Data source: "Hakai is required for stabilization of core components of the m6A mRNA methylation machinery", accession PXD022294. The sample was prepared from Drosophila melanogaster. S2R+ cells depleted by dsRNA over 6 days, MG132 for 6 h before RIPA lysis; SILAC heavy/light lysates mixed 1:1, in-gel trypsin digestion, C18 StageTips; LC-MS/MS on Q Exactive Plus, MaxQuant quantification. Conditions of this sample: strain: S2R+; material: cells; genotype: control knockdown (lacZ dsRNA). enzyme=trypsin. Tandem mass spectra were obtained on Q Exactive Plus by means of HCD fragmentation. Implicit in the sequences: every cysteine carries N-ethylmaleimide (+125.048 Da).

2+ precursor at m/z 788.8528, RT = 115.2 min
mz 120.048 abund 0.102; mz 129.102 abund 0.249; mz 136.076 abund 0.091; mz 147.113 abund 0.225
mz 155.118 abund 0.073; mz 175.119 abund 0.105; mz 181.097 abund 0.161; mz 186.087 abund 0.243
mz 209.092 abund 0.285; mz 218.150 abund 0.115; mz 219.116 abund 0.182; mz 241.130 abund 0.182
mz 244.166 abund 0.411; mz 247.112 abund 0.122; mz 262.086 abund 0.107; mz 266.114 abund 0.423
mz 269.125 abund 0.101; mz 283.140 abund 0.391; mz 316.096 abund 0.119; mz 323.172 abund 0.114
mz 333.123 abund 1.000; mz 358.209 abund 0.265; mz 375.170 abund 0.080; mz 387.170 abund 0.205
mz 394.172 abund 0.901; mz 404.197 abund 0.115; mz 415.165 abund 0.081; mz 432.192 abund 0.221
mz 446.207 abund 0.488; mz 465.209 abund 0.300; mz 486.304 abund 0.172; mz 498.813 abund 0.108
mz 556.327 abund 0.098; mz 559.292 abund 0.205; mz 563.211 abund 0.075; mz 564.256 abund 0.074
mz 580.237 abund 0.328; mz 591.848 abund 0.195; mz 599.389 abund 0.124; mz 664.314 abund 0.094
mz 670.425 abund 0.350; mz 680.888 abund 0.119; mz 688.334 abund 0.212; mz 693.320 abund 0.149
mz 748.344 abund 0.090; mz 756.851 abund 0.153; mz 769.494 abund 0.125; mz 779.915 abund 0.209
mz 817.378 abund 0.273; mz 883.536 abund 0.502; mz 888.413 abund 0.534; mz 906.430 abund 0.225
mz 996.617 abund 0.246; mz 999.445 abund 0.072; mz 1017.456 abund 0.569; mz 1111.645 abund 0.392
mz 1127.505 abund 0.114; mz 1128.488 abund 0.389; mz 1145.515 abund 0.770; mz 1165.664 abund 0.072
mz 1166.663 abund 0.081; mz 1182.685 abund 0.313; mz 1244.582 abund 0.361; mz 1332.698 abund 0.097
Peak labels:
y1	147.113
y2	218.150
y3	446.207
y4	559.292
y5	688.334
y6	817.378
y7	888.413
y8	1017.456
y9	1145.515
y10	1244.582
b2	186.087
b3	333.123
b4	432.192
y1-H2O	129.102
y8-H2O	999.445
y9-H2O	1127.505
y9-NH3	1128.488
y9-H2O²⁺	564.256
b3-CH4SO	269.125
b3-NH3	316.096
b4-NH3	415.165
a4	404.197
p-CH4SO²⁺	756.851
internal M(+15.99)VQ	375.170
Top hit: ANM(+15.99)VQEAEEICAK
Chance of being right: 0.99
Mods: oxidation on M3; Formula: C64H105N17O25S2; Calculated monoisotopic mass: 1575.6909 Da; Matched intensity: 44%; Bonds covered: 11 of 12; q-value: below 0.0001; Neutral mass: 1575.691 Da